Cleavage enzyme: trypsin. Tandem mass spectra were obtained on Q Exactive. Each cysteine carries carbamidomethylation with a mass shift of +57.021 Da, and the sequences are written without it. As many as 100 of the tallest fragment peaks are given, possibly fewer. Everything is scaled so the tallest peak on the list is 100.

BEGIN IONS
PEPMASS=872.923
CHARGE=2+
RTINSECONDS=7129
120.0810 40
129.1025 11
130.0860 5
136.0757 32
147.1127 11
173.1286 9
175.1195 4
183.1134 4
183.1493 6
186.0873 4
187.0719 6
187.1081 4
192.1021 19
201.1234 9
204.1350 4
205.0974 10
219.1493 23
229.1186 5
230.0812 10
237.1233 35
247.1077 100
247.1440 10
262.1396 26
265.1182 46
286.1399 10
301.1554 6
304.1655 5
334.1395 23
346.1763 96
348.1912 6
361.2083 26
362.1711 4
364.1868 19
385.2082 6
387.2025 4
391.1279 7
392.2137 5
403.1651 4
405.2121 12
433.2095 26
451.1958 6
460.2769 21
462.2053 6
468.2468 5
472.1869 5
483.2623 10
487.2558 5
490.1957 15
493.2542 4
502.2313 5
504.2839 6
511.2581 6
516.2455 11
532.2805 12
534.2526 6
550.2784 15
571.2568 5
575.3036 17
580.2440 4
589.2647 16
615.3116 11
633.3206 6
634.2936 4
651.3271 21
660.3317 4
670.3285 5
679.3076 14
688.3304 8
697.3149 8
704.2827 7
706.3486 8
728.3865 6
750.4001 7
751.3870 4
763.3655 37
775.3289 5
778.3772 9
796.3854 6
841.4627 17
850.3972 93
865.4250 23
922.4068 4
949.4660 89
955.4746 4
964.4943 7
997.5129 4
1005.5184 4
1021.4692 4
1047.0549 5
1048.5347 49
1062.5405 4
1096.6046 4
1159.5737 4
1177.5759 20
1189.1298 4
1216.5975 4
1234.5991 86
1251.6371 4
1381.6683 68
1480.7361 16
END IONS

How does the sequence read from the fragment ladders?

The precursor has m/z 872.923 and charge 2+, which gives a neutral mass of 1743.831 Da.

Series: y; read from: C-terminus; start: water plus a proton (19.018):
y1 147.1127: +128.0949 = K
y2 262.1396: +115.0269 = D
y3 361.2083: +99.0687 = V
y4 460.2769: +99.0686 = V
y5 575.3036: +115.0267 = D
y6 706.3486: +131.0450 = M
y7 763.3655: +57.0169 = G
y8 850.3972: +87.0317 = S
y9 949.4660: +99.0688 = V
y10 1048.5347: +99.0687 = V
y11 1177.5759: +129.0412 = E
y12 1234.5991: +57.0232 = G
y13 1381.6683: +147.0692 = F
y14 1480.7361: +99.0678 = V
Subtracting the last y ion from MH+: 264.10 = a gap that fits T + Y (order open)

b series, read from the N-terminus, beginning at a proton (1.007):
b2 265.1182: +264.1109 = a gap that fits T + Y (order open)
b3 364.1868: +99.0686 = V
b4 511.2581: +147.0713 = F
b6 697.3149: +186.0568 = a gap that fits A + D, or E + G (order open)
b7 796.3854: +99.0705 = V

The steps fix <264.1109>VFGEVVSGMDVVDK, where a mass stands for residues that they leave open.

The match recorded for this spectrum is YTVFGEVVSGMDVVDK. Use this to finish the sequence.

- YT: calculated 264.111, observed 264.1109
The peptide's calculated mass is 1743.839 Da.

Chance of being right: 0.99
Peak assignments:
m/z 147.1127: y1
m/z 262.1396: y2
m/z 361.2083: y3
m/z 460.2769: y4
m/z 575.3036: y5
m/z 706.3486: y6
m/z 763.3655: y7
m/z 850.3972: y8
m/z 949.4660: y9
m/z 1048.5347: y10
m/z 1177.5759: y11
m/z 1234.5991: y12
m/z 1381.6683: y13
m/z 1480.7361: y14
m/z 265.1182: b2
m/z 364.1868: b3
m/z 511.2581: b4
m/z 697.3149: b6
m/z 796.3854: b7
m/z 129.1025: y1-H2O
m/z 130.0860: y1-NH3
m/z 688.3304: y6-H2O
m/z 1159.5737: y11-H2O
m/z 1216.5975: y12-H2O
m/z 247.1077: b2-H2O
m/z 346.1763: b3-H2O
m/z 679.3076: b6-H2O
m/z 778.3772: b7-H2O
m/z 237.1233: a2
m/z 483.2623: a4
m/z 173.1286: TV-CO internal
m/z 183.1134: TV-H2O internal
m/z 187.0719: GE internal
m/z 187.1081: VS internal
m/z 201.1234: TV internal
m/z 205.0974: FG internal
m/z 219.1493: VF-CO internal
m/z 229.1186: EV internal
m/z 247.1440: VF internal
m/z 286.1399: GEV internal
m/z 304.1655: VFG internal
m/z 334.1395: FGE internal
m/z 348.1912: TVF internal
m/z 385.2082: GEVV internal
m/z 391.1279: SGMD internal
m/z 403.1651: GMDV internal
m/z 405.2121: TVFG internal
m/z 433.2095: VFGE internal
m/z 120.0810: imm(F)
m/z 136.0757: imm(Y)